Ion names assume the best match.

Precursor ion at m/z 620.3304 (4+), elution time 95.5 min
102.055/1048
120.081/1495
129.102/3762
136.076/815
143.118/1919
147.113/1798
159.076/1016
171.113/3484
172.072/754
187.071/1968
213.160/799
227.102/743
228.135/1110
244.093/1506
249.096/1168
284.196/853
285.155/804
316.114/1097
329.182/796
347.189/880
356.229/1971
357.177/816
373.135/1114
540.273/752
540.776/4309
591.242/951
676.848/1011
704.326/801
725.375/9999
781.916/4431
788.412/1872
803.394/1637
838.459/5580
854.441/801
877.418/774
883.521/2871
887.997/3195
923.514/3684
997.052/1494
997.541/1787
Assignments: 147.113: y1 +K, 347.189: y3 +AE, 676.848: y13^2, 725.375: y14^2 +P, 781.916: y15^2 +L, 838.459: y16^2 +I, 887.997: y17^2 +V, 923.514: y18^2 +A, 997.052: y19^2 +F, 171.113: b2 +LG, 228.135: b3 +G, 357.177: b4 +E, 704.326: b7 +EFA, 803.394: b8 +V, 129.102: y1-H2O, 329.182: y3-H2O, 143.118: a2, 159.076: internal GE-CO, 187.071: internal GE, 213.160: internal VI, 244.093: internal GGE, 284.196: internal AVI, 316.114: internal GEE, 373.135: internal GGEE, 102.055: immonium E, 120.081: immonium F
Peptide call: LGGEEFAVILPHVDREGAAAVAEK
Confidence in the match: very strong, 99%
Modifications: none
Formula: C110H176N30O35
Error: +0.4 ppm
Matched intensity: 74%
Backbone bonds with an ion: 12 of 23
Residues whose order the peaks leave open: L1-G2, H12-V21, A22-E23

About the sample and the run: The protease used was trypsin. Instrument used: Orbitrap Exploris 480. Fragmentation used: HCD.